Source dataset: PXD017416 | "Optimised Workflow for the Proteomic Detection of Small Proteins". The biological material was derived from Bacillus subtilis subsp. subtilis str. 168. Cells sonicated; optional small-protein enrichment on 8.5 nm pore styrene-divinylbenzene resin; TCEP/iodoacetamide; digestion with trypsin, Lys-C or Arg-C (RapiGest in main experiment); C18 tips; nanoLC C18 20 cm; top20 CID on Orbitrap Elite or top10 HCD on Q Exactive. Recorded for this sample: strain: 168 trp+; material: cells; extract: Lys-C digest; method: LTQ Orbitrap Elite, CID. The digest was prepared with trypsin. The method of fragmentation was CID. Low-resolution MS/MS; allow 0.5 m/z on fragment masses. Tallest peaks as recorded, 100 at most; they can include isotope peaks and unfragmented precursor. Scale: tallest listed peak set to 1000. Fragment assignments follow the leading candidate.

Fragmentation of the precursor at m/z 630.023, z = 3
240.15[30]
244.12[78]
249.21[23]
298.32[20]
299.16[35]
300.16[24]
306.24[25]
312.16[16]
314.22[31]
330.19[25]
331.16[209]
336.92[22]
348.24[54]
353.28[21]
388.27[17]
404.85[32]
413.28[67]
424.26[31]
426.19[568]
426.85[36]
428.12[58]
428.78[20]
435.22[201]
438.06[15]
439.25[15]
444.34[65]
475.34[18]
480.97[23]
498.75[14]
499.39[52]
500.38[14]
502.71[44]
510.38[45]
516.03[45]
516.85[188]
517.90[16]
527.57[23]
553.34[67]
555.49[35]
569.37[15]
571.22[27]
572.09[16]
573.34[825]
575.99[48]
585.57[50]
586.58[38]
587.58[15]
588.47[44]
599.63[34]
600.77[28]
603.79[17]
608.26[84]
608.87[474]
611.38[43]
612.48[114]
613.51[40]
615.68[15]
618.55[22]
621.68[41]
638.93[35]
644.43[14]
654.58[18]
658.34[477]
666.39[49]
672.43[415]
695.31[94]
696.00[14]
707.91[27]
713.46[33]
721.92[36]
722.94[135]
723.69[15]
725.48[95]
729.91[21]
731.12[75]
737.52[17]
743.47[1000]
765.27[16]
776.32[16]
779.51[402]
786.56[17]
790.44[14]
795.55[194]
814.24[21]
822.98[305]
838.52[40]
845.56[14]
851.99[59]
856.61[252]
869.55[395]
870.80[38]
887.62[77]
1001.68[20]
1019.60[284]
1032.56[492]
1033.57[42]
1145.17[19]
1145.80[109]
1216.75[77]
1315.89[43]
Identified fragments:
- y2 +PK, 244.12
- y3 +S, 331.16
- y4 +L, 444.34
- y5 +E, 573.34
- y6 +V, 672.43
- y7 +A, 743.47
- y8 +L, 856.61
- y8++, 428.78
- y9 +Y, 1019.60
- y9++, 510.38
- y10++ +R, 588.47
- y11++ +T, 638.93
- y13++ +AL, 731.12
- y14++ +E, 795.55
- y15++ +L, 851.99
- y16++ +A, 887.62
- b3 +[Carbamyl]-AAL, 299.16
- b5 +EA, 499.39
- b6 +L, 612.48
- b7 +T, 713.46
- b8 +R, 869.55
- b8++, 435.22
- b9 +Y, 1032.56
- b9++, 516.85
- b10 +L, 1145.80
- b11 +A, 1216.75
- b11++, 608.87
- b12 +V, 1315.89
- b12++, 658.34
- b13++ +E, 722.94
- b14++ +L, 779.51
- b15++ +S, 822.98
- y3-NH3, 314.22
- y7-H2O, 725.48
- y8-H2O, 838.52
- y11+++ or b8-H2O++, 426.19
- y12++ or b7-H2O, 695.31
- b5 iso1, 500.38
- b6 iso1, 613.51
- b9 iso1, 1033.57
Assignment: [Carbamyl]-AALEALTRYLAVELSPK
Confidence: probable
Source protein: Enoyl-[acyl-carrier-protein] reductase [NADPH] FabL (fabL, P71079)
Residues: 159-175
Order not fixed by the main ion series: P16-K17